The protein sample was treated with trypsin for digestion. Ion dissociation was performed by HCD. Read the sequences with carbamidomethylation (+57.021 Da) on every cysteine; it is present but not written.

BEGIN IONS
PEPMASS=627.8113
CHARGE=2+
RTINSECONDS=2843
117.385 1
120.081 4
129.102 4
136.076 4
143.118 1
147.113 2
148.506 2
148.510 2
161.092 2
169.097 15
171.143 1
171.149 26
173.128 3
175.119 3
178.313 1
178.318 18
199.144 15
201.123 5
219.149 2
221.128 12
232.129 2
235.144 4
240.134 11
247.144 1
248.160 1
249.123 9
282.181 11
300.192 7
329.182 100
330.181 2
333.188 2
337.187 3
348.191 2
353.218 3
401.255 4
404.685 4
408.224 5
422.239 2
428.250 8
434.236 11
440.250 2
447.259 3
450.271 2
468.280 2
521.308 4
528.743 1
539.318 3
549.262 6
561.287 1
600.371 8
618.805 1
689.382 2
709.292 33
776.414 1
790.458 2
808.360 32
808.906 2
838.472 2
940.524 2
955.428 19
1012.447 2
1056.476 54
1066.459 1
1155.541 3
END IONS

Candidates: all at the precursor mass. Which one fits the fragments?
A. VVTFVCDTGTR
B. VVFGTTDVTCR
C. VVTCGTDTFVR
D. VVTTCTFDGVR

Choice A, VVTFVCDTGTR.

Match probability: 99%
Assigned peaks: Imm-F 120.081 | a2 171.149 | int VT-CO 173.128 | y1 175.119 | b2 199.144 | int VT 201.123 | int FV-CO 219.149 | int TF-CO 221.128 | int FV 247.144 | int TF 249.123 | b3-H2O 282.181 | b3 300.192 | int VTF-H2O 330.181 | y3 333.188 | int VTF 348.191 | y7++ 404.685 | y4 434.236 | b4 447.259 | y9++ 528.743 | y5 549.262 | parent-H2O++ 618.805 | y6 709.292 | y7 808.360 | y8 955.428 | y9 1056.476 | y10 1155.541